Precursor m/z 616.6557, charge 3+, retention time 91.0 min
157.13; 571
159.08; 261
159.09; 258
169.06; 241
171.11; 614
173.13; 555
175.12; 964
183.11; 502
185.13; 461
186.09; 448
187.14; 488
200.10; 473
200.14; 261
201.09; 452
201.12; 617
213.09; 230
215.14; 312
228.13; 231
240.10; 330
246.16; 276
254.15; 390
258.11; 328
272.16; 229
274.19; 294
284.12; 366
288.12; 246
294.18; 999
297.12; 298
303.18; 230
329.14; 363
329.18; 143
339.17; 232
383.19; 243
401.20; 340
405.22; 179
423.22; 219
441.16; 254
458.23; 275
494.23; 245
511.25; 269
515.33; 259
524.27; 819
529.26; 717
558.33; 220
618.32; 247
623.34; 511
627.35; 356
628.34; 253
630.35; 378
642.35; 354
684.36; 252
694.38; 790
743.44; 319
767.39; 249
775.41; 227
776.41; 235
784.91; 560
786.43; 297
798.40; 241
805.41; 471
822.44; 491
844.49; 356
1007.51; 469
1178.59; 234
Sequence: LSAEQLAQGQQAVTEFK
Conf.: 99%
Next best: n/a
Modified residues: none; Calculated monoisotopic mass: 1846.9425 Da; Precursor error: +1.5 ppm; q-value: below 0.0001; Organism: Ruegeria pomeroyi; Observed mass: 1846.945 Da
Fragment ions: 294.18 y2; 524.27 y4; 694.38 y6; 529.26 b5; 201.12 b2; 173.13 a2; 623.34 y5; 183.11 b2-H2O; 822.44 y7; 805.41 y7-NH3; 1007.51 y9; 254.15 b3-H2O; 329.14 int(AEQ); 642.35 b6; 401.20 b4; 511.25 b5-H2O; 288.12 int(SAE); 383.19 b4-H2O; 272.16 b3; 423.22 y3; 405.22 y3-H2O

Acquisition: Organisms in this study: Alteromonas macleodii and Ruegeria pomeroyi DSS-3. The sample: strain: DSS-3; material: cells; medium: acetate. Proteins were digested with trypsin. Instrument | Orbitrap Fusion.